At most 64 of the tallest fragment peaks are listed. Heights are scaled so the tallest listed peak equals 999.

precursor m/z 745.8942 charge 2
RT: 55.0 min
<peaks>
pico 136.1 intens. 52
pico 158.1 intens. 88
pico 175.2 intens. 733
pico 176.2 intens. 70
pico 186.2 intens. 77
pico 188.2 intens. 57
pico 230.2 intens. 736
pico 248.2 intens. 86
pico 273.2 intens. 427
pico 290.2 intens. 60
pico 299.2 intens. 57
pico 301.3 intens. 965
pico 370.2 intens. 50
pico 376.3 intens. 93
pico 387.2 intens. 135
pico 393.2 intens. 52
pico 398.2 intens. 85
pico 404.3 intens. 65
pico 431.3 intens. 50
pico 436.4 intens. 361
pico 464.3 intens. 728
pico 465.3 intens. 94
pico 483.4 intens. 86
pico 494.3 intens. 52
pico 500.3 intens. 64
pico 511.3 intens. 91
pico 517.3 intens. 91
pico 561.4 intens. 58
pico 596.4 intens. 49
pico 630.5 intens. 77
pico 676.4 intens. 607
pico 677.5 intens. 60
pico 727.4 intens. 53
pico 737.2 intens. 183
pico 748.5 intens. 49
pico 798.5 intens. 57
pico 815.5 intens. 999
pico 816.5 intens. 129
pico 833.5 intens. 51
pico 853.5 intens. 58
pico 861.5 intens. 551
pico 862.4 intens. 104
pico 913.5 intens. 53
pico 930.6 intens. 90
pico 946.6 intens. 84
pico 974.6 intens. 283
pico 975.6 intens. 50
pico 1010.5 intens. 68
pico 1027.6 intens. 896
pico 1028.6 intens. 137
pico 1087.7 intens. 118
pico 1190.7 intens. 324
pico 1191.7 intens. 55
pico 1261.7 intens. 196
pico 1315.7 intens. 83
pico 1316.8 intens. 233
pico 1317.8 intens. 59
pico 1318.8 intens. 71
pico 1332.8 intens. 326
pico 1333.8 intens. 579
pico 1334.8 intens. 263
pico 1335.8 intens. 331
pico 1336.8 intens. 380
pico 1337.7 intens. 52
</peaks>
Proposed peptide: (tmt)-AYPDANLLNDR
How sure: secure, 99%
Other candidates: none
PTMs: a TMT 6/10/11-plex tag on the N-terminus | Chemical formula: C62[13C]4H104N17[15N]O21 | Theoretical neutral mass: 1489.7728 Da | Precursor error: +0.7 ppm | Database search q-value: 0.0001 | Protein match: G1/S-specific cyclin-D1 (CCND1, P24385) | Taxon: Homo sapiens | Measured neutral mass: 1489.774 Da
Labelled peaks:
mz,ion
175.2,y1
290.2,y2
404.3,y3
517.3,y4
630.5,y5
815.5,y7
930.6,y8
1027.6,y9
1190.7,y10
301.3,b1
464.3,b2
561.4,b3
676.4,b4
861.5,b6
974.6,b7
1087.7,b8
1316.8,b10
158.1,y1-NH3
387.2,y3-NH3
500.3,y4-NH3
727.4,y6-NH3
798.5,y7-NH3
913.5,y8-NH3
1010.5,y9-NH3
273.2,a1
436.4,a2
833.5,a6
946.6,a7
737.2,p-H2O^2
136.1,immonium Y
465.3,b2 iso1
677.5,b4 iso1
816.5,y7 iso1
862.4,b6 iso1
975.6,b7 iso1
1028.6,y9 iso1
1191.7,y10 iso1
1317.8,b10 iso1

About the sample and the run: The sample was obtained from Homo sapiens. Cleavage enzyme: trypsin. Spectra were acquired by HCD fragmentation; the instrument was Orbitrap Fusion. MS2 resolution: low (0.5 m/z tolerance).